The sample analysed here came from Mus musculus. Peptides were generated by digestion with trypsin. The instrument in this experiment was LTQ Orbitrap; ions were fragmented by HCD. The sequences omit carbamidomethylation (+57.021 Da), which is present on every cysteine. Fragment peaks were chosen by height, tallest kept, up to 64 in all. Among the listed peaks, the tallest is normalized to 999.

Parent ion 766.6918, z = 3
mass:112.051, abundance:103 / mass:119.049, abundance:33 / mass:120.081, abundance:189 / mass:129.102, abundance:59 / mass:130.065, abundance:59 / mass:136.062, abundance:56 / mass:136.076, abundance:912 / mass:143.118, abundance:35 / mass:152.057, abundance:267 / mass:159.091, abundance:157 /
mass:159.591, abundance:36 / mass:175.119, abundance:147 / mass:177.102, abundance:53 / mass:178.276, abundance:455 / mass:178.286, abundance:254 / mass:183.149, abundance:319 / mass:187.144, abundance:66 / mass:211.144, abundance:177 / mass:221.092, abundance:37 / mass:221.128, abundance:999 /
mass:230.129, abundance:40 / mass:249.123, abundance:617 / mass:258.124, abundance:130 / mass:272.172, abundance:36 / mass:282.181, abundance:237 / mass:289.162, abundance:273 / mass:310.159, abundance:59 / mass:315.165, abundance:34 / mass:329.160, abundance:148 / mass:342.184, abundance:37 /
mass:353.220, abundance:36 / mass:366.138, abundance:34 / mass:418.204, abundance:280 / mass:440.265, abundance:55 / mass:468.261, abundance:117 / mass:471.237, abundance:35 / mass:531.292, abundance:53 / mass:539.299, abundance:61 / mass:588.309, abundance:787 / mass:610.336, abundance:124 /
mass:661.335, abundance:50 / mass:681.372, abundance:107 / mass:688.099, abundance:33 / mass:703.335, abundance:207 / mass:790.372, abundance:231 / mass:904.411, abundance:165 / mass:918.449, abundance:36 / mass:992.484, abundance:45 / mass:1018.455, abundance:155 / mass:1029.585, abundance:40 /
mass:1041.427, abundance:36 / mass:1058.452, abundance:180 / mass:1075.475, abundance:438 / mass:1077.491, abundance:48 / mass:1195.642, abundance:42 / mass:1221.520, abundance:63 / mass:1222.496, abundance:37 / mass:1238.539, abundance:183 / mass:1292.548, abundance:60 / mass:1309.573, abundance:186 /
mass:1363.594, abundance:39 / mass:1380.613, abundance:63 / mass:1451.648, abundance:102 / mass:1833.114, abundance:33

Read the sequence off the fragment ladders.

Since the precursor at m/z 766.6918 has charge 3+, its neutral mass is 2297.054 Da.

y series, reading in from the C-terminus, initial value water plus a proton (19.018):
y1 175.119: +156.101 = R
y2 289.162: +114.043 = N
y3 418.204: +129.042 = E
y4 531.292: +113.088 = L/I
y5 588.309: +57.017 = G
y6 703.335: +115.026 = D
y7 790.372: +87.037 = S
y8 904.411: +114.039 = N
y9 1018.455: +114.044 = N
y10 1075.475: +57.020 = G
y11 1238.539: +163.064 = Y
y12 1309.573: +71.034 = A
y13 1380.613: +71.040 = A
y14 1451.648: +71.035 = A
Difference between MH+ and the last y ion: 846.41 = a gap that this step does not resolve

b series, N-terminal end first, starting from the mass of a proton (1.007):
b2 249.123: +248.116 = possibly F + T
b ion 661.335: +412.212 = a gap that this step does not resolve
b ion 918.449: +257.114 = possibly A + W, or E + Q

From b 661.335, y 1451.648 and the neutral mass: 186.09 = W

Partial sequence: [248.116 Da][412.212 Da]WAAAYGNNSDGLENR. L = Leu or Ile.

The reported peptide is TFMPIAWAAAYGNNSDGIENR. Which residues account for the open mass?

Gap 248.116 -> TF (248.116)
Gap 412.212 -> MPIA (412.214)
Its calculated mass is 2297.054 Da, and the precursor gives 2297.054.

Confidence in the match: almost certain, 99%
Peak identities: 120.081 immonium F, 136.076 immonium Y, 159.091 immonium W, 175.119 y1, 183.149 internal-PI-CO, 211.144 internal-PI, 221.092 internal-YG, 221.128 a2, 230.129 internal-AW-CO, 249.123 b2, 258.124 internal-AW, 282.181 internal-PIA, 289.162 y2, 329.160 internal-AWA, 342.184 internal-MPI, 418.204 y3, 468.261 internal-PIAW, 531.292 y4, 539.299 internal-PIAWA, 588.309 y5, 610.336 internal-PIAWAA, 661.335 b6, 703.335 y6, 790.372 y7, 904.411 y8, 918.449 b8, 1018.455 y9, 1058.452 y10-NH3, 1075.475 y10, 1221.520 y11-NH3, 1238.539 y11, 1292.548 y12-NH3, 1309.573 y12, 1363.594 y13-NH3, 1380.613 y13, 1451.648 y14